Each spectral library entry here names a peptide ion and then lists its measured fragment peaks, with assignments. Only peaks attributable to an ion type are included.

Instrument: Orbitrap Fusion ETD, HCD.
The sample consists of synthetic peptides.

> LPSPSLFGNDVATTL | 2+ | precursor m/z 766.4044
120.081 70 "imm. F"
143.117 8 "internal VA-CO"
171.112 9 "internal VA"
183.112 8 "internal SL-H2O"
183.149 29 "a2+"
185.091 14 "internal PS"
201.123 12 "internal SL"
203.102 15 "internal TT"
211.145 28 "b2+"
215.139 28 "y2-H2O+"
233.148 59 "y2+"
272.161 13 "internal VAT"
298.176 32 "b3+"
334.197 14 "y3+"
464.248 10 "b5-H2O+"
595.348 14 "b6+"
742.411 11 "b7+"
757.884 9 "precursor-NH3++"
1028.504 100 "b10+"
1127.579 38 "b11+"
1198.609 34 "b12+"
ID confidence: 99%

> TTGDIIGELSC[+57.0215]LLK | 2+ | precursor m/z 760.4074
129.102 12 "y1-H2O+"
130.086 10 "y1-NH3+"
147.113 22 "y1+"
173.129 6 "internal LS-CO"
199.182 7 "internal II-CO"
201.124 10 "internal LS"
203.103 12 "b2+"
227.176 7 "internal II"
260.195 7 "y2+"
274.102 7 "internal TGD"
286.138 11 "internal GDI"
375.152 29 "b4+"
460.244 8 "y8++"
470.225 9 "b5-H2O+"
488.233 10 "b5+"
533.309 8 "y4+"
620.342 10 "y5+"
733.420 10 "y6+"
751.393 9 "precursor-H2O++"
919.488 100 "y8+"
1032.575 75 "y9+"
1145.659 10 "y10+"
1317.701 30 "y12+"
ID confidence: 99%